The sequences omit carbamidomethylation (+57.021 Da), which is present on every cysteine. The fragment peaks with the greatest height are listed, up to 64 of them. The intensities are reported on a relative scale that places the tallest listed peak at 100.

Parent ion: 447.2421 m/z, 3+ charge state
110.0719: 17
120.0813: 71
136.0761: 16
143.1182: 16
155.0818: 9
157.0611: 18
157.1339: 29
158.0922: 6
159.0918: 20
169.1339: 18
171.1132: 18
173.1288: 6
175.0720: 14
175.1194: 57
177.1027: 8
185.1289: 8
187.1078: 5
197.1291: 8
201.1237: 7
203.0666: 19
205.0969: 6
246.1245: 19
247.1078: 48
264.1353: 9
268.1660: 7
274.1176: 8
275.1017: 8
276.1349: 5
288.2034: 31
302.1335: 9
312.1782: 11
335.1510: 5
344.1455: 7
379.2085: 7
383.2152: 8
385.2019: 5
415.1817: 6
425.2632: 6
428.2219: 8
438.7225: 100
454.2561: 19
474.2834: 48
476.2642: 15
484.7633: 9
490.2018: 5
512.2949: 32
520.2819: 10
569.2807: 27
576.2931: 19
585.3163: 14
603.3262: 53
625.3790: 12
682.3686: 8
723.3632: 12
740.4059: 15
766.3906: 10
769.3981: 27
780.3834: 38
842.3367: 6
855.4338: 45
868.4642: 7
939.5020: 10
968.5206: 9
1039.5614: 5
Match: FGPVAVSIDAAHR
Certainty: firm
Modified residues: none; Formula: C60H94N18O17; Calculated monoisotopic mass: 1338.7044 Da; Mass error: +0.0 ppm; Explained intensity: 26%; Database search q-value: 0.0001; Protein's organism: Danio rerio; Measured neutral mass: 1338.704 Da; Stretches of unproven order: F1-G2, P3-V4
Assigned peaks:
ion	m/z
imm(H)	110.0719
imm(F)	120.0813
y_1-NH3	158.0922
y_1	175.1194
a_2	177.1027
b_2	205.0969
internal PVA	268.1660
y_5-H2O(2+)	276.1349
y_2	312.1782
y_3	383.2152
y_7(2+)	385.2019
y_4	454.2561
y_5	569.2807
y_6	682.3686
y_7	769.3981
y_8	868.4642
y_9	939.5020
Another precursor seems to contribute: SDVAIDDISLHR/3 at m/z 447.57, with b_2 203.0666, b_3 302.1335, y_3 425.2632, y_4 512.2949, y_5 625.3790, y_6 740.4059, y_7 855.4338, y_8 968.5206, y_9 1039.5614

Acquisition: Source species: Danio rerio. Recorded for this sample: material: gastrointestinal tract. Digestion enzyme: trypsin. Fragmentation: HCD; instrument: Q Exactive HF.